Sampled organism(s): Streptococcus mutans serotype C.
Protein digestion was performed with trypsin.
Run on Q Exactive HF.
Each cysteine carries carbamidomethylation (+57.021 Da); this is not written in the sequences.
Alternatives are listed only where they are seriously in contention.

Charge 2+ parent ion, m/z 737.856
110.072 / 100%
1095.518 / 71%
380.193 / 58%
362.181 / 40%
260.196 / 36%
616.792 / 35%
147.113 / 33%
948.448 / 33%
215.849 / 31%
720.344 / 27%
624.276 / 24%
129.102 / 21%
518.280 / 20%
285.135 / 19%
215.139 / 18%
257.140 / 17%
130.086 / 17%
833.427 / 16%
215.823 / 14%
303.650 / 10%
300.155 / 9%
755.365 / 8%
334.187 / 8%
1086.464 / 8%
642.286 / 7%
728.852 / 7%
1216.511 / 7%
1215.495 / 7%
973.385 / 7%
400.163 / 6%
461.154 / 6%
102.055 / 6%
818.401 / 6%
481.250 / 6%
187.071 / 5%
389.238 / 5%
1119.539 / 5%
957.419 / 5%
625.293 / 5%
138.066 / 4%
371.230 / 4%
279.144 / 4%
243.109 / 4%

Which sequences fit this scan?
ELHFDISDEELK - secure, 99%

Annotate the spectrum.
102.06  a1
110.07  H immonium
129.10  y1-H2O
130.09  y1-NH3
147.11  y1
215.14  a2
257.14  internal HF-CO
260.20  y2
285.14  internal HF
362.18  b3-H2O
371.23  y3-H2O
380.19  b3
389.24  y3
400.16  internal HFD
518.28  y4
616.79  y10²⁺
624.28  b5-H2O
642.29  b5
720.34  y6
728.85  parent-H2O²⁺
755.37  b6
833.43  y7
948.45  y8
957.42  b8
1086.46  b9
1095.52  y9
1215.50  b10

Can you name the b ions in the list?
b3, b5, b6, b8, b9 and b10.